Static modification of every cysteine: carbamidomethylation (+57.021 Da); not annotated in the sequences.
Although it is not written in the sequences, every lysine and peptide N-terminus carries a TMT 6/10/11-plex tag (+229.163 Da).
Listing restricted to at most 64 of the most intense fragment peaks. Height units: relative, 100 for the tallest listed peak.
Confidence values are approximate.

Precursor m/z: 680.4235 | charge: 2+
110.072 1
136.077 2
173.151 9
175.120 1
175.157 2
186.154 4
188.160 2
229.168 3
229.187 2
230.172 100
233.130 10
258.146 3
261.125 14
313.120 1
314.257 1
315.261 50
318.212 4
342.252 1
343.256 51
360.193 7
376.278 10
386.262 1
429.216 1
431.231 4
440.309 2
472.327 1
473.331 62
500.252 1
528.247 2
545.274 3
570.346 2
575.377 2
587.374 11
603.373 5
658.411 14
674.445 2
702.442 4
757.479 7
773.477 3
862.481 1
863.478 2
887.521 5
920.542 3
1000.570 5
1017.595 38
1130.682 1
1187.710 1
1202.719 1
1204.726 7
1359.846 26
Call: IPYVANPK [high]
PTMs: only the fixed ones
Mass error: -0.2 ppm
Matched intensity: 89%
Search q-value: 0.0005
Protein match: Glutamine synthetase (glnA1, Q0K990)
Protein positions: 348-355
Protein's organism: Cupriavidus necator
Precursor neutral mass: 1358.832 Da
Residues whose order the peaks leave open: none
Peak identities:
110.072 1 unassigned
136.077 2 imm(Y)
173.151 9 unassigned
175.120 1 unassigned
175.157 2 unassigned
186.154 4 unassigned
188.160 2 unassigned
229.168 3 unassigned
229.187 2 unassigned
230.172 100 cleaved tag
233.130 10 int(PY-CO)
258.146 3 unassigned
261.125 14 int(PY)
313.120 1 unassigned
314.257 1 unassigned
315.261 50 a(1)
318.212 4 unassigned
342.252 1 unassigned
343.256 51 b(1)
360.193 7 int(PYV)
376.278 10 y(1)
386.262 1 unassigned
429.216 1 unassigned
431.231 4 int(PYVA)
440.309 2 b(2)
472.327 1 unassigned
473.331 62 y(2)
500.252 1 unassigned
528.247 2 unassigned
545.274 3 int(PYVAN)
570.346 2 y(3)-NH3
575.377 2 a(3)
587.374 11 y(3)
603.373 5 b(3)
658.411 14 y(4)
674.445 2 a(4)
702.442 4 b(4)
757.479 7 y(5)
773.477 3 b(5)
862.481 1 unassigned
863.478 2 unassigned
887.521 5 b(6)
920.542 3 y(6)
1000.570 5 y(7)-NH3
1017.595 38 y(7)
1130.682 1 unassigned
1187.710 1 unassigned
1202.719 1 unassigned
1204.726 7 unassigned
1359.846 26 p

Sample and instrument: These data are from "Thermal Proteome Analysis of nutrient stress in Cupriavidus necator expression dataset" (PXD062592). The sample was taken from Cupriavidus necator H16. Sample details: strain: H16; material: cells. Enzymatic digestion was performed using trypsin. The measurements were made on Q Exactive. Fragments with a clear isotope pattern were recalculated as singly charged ions.